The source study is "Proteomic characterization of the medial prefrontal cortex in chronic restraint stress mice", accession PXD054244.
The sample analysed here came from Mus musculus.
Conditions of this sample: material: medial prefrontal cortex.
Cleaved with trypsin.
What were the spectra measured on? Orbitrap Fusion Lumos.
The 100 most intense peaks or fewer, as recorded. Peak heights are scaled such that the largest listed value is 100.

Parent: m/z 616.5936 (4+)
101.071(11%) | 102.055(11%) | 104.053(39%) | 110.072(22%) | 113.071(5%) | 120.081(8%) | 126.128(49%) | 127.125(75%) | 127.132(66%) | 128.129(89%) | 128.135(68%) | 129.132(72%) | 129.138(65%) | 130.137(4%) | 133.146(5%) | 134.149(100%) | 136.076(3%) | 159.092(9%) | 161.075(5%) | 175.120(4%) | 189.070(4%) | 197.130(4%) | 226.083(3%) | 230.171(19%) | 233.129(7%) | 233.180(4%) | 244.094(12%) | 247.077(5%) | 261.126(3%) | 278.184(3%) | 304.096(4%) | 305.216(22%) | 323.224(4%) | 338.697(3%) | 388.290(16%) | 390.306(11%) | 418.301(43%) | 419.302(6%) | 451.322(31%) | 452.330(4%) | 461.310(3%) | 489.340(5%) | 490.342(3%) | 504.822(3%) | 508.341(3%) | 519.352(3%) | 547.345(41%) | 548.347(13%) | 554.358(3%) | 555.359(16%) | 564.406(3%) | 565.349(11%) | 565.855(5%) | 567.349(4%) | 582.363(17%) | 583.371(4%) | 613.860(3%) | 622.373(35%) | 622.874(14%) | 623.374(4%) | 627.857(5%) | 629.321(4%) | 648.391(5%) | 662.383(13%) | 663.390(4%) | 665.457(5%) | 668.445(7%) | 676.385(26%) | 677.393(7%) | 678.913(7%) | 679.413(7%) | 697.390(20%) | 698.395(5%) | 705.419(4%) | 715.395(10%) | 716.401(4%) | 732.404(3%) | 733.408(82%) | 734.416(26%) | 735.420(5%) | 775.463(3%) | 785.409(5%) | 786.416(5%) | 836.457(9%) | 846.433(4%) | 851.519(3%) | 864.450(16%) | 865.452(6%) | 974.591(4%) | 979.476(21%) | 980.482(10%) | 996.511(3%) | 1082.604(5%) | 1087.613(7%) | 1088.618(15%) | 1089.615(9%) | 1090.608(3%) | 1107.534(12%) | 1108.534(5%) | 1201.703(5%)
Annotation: y1 +K[+304.2071] 451.322 | y2 +M 582.363 | y3 +D 697.390 | y4 2+ +K[+304.2071] 565.349 | y5 2+ +N 622.373 | y6 2+ +I 678.913 | b1 +[+304.2071]-I 418.301 | b2 +E 547.345 | b3 +E 676.385 | b4 +G 733.408 | b5 +M 864.450 | b6 +D 979.476 | b7 +Q 1107.534 | y5-NH3 2+ 613.860 | b4-H2O 715.395 | b5-H2O 846.433 | a1 390.306 | a2 519.352 | a3 648.391 | a5 836.457 | GM-CO internal 161.075 | GM internal 189.070 | DQ internal 244.094 | MD internal 247.077 | GMD internal 304.096 | NK[+304.2071]D internal 662.383 | INK[+304.2071]D internal 775.463 | imm. Q 101.071 | imm. E 102.055 | imm. M 104.053 | intact tag 305.216 | tag reporter 126.128 | tag reporter 127.125 | tag reporter 127.132 | tag reporter 128.129 | tag reporter 128.135 | tag reporter 129.132 | tag reporter 129.138 | tag reporter 130.137 | tag reporter 133.146 | tag reporter 134.149 | b1 isotope 419.302 | y1 isotope 452.330 | b2 isotope 548.347 | y4 2+ isotope 565.855 | y2 isotope 583.371 | y5 2+ isotope 622.874 | y5 2+ 2nd isotope 623.374 | NK[+304.2071]D internal isotope 663.390 | b3 isotope 677.393 | y6 2+ isotope 679.413 | y3 isotope 698.395 | b4-H2O isotope 716.401 | b4 isotope 734.416 | b4 2nd isotope 735.420 | b5 isotope 865.452 | b6 isotope 980.482 | b7 isotope 1108.534
Shortlist:
- [+304.2071]-IEEGMDQINK[+304.2071]DMK[+304.2071] - near certain
Monoisotopic mass: 2462.3331 Da | Precursor error: +5.0 ppm | Explained intensity: 83% | Cleavages seen: 12 of 12 | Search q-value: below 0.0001 | Protein match: Synaptosomal-associated protein 25 (Snap25, P60879) | Protein positions: 60-72 | Neutral mass: 2462.345 Da | Order not shown by the fragments: none